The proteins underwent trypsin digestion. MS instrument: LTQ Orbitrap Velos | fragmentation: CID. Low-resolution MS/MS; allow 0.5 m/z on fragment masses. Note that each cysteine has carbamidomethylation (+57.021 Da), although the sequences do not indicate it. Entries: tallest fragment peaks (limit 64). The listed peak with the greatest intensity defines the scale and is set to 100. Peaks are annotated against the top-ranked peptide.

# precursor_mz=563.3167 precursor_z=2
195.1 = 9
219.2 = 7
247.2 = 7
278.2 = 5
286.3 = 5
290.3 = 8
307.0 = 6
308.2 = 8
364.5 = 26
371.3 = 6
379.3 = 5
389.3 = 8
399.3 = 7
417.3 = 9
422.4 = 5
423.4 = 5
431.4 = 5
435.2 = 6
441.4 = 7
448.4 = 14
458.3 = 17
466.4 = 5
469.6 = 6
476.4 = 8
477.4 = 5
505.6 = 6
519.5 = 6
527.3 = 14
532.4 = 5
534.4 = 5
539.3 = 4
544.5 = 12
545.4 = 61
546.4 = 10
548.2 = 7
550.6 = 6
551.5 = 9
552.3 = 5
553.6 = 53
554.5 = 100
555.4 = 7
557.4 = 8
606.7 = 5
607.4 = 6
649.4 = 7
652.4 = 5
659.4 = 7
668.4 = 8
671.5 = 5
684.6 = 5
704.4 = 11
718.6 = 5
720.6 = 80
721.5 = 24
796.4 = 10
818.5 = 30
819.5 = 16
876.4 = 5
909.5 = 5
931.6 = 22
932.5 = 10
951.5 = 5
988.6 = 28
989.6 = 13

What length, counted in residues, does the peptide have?
It contains 10 residues.

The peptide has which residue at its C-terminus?
Residue: arginine (R).

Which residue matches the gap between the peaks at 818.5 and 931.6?
Between the peaks lies a gap of 113.1, matching leucine or isoleucine (L/I), for which the residue mass is 113.1.

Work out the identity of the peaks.
371.3  y(3)
458.3  y(4)
557.4  y(5)
704.4  y(6)
818.5  y(7)
931.6  y(8)
466.4  y(8) 2+
988.6  y(9)
195.1  b(2)
308.2  b(3)
422.4  b(4)
668.4  b(6)
951.5  b(9)
539.3  y(5)-H2O
290.3  b(3)-H2O
554.5  precursor-H2O 2+
819.5  y(7) isotope
932.5  y(8) isotope
989.6  y(9) isotope

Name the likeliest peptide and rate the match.
#1 HGINFVSPVR 0.99